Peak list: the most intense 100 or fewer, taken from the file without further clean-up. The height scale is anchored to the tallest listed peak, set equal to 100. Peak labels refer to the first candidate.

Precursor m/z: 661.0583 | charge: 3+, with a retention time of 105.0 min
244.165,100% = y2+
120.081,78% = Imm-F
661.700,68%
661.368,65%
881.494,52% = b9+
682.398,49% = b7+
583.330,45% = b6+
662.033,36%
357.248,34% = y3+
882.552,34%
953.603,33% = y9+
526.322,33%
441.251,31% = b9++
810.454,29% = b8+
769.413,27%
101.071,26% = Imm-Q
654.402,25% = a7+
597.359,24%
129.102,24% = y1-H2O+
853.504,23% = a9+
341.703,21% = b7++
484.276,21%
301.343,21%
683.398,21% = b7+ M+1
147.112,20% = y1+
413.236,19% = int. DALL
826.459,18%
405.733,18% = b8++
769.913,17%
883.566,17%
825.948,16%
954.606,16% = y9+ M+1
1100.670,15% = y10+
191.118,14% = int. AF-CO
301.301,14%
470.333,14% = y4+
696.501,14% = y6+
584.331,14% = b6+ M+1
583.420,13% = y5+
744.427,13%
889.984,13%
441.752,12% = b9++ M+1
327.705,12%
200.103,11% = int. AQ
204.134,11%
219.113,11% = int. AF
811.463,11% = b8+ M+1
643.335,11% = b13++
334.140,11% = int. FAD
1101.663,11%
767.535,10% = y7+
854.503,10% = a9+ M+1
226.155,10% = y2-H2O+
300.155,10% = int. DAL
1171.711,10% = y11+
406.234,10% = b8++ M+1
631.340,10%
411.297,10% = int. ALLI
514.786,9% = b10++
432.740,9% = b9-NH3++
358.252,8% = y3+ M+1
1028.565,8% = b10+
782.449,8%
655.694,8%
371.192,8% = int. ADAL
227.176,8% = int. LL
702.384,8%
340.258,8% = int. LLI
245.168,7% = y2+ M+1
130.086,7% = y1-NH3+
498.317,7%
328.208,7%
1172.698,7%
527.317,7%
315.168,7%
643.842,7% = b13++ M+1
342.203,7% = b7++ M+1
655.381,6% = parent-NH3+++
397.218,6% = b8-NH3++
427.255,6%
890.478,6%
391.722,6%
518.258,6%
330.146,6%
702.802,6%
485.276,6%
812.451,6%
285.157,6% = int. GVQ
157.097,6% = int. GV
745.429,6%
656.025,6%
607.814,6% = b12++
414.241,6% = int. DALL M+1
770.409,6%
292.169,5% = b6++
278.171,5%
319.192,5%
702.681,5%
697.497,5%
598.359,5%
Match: GRAQLGVQAFADALLIIPK
Conf.: 99%
PTMs: none | Calculated mass: 1980.1520 Da | Source protein: T-complex protein 1 subunit zeta (Cct6a, P80317) | Species: Mus musculus

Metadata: In terms of species, the sample is from Mus musculus. Sample conditions: strain: C57BL/10J; extract: SDS lysate, MED FASP LysC and trypsin digest. Digested with trypsin. The instrument was Q Exactive HF, and the fragmentation method was HCD.